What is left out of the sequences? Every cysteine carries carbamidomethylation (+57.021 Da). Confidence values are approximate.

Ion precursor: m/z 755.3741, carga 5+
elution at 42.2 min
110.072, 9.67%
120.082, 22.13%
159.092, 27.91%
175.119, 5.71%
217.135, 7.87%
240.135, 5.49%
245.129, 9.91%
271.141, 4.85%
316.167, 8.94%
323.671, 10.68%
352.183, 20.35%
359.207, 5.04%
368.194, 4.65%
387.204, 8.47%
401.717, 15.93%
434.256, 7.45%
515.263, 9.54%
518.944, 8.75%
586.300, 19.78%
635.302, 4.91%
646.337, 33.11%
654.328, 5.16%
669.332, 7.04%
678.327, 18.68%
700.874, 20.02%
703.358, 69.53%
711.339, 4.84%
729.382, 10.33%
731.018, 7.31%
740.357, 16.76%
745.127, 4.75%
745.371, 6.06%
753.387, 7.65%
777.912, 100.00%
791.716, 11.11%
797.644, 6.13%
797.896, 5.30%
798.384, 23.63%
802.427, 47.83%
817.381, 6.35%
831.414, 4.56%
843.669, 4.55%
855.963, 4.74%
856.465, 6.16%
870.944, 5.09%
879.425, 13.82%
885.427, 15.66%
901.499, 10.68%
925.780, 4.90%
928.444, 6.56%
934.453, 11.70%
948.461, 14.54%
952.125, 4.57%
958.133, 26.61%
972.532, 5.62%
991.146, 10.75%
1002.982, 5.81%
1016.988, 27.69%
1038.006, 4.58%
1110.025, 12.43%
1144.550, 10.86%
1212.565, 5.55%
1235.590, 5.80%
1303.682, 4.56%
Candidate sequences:
1) FPAAQAPDPSETPKIETDHWPGPPSFAVVGPDMKR (0.98)
Mods: none
Monoisotopic mass: 3771.8355 Da
Matched intensity: 85%
Cleavages seen: 21 of 34
Species: Homo sapiens
Residues whose order the peaks leave open: F1-P2, P7-D8, P9-T12, P13-D18, P24-S25, P31-D32, M33-K34
Annotated peaks:
  175.119 y1+
  434.256 y3+
  646.337 y5+
  323.671 y5++
  703.358 y6+
  352.183 y6++
  802.427 y7+
  401.717 y7++
  901.499 y8+
  972.532 y9+
  1303.682 y12+
  700.874 y13++
  729.382 y14++
  777.912 y15++
  518.944 y15+++
  870.944 y16++
  245.129 b2+
  316.167 b3+
  387.204 b4+
  515.263 b5+
  586.300 b6+
  798.384 b8+
  1212.565 b12+
  948.461 b18++
  1016.988 b19++
  678.327 b19+++
  1110.025 b20++
  740.357 b20+++
  791.716 b22+++
  1235.590 b23++
  885.427 b25+++
  934.453 b26+++
  958.133 b27+++
  991.146 b28+++
  831.414 b16-H2O++
  217.135 a2+
  359.207 a4+
  240.135 int. PAA
  271.141 int. AAQ
  368.194 int. PAAQ
  110.072 immonium H
  120.082 immonium F
  159.092 immonium W

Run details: Derived from Homo sapiens. The protein sample was treated with trypsin for digestion. For these spectra the fragmentation method was HCD.